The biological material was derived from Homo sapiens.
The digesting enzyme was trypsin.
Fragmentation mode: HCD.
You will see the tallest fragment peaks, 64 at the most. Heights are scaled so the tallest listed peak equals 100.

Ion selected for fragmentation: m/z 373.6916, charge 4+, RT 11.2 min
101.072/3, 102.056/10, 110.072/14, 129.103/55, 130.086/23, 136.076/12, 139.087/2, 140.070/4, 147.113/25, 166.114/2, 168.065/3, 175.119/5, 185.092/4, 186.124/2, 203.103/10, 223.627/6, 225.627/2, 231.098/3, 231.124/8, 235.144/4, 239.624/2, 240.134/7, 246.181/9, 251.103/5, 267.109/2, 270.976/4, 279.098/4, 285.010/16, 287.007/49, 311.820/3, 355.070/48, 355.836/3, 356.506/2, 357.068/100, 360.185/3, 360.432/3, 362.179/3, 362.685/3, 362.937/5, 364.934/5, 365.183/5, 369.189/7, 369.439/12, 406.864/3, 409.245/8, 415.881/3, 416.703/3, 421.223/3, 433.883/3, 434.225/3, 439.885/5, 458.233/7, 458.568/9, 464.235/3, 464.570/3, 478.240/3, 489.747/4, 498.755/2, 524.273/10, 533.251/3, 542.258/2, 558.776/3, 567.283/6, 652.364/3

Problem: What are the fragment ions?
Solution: immonium Q at 101.072, immonium E at 102.056, immonium H at 110.072, y1-H2O at 129.103, y1-NH3 at 130.086, immonium Y at 136.076, y1 at 147.113, a2 at 203.103, b2 at 231.098, b4-H2O 2+ at 239.624, y2 at 246.181, parent-H2O 4+ at 369.189, parent-NH3 4+ at 369.439, y3 at 409.245, y10 3+ at 421.223, y11 3+ at 464.235, y11 3+ isotope at 464.570, b4-H2O at 478.240, y8-H2O 2+ at 489.747, y8 2+ at 498.755, y4 at 524.273, b9-H2O 2+ at 533.251, b9 2+ at 542.258, y9 2+ at 567.283, y5 at 652.364

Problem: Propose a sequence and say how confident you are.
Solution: TEKHESQKDYVK
Chance of being right: 0.99

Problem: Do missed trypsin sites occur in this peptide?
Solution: 2, after K3 and K8.

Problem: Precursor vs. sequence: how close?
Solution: Calculation gives m/z 373.6914, hence an error of +0.5 ppm.

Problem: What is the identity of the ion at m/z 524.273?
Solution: The identity of the m/z 524.273 peak is y4: the last 4 residues (DYVK), charge 1+.

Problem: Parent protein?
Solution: Src substrate cortactin (CTTN, Q14247), residues 219 to 230.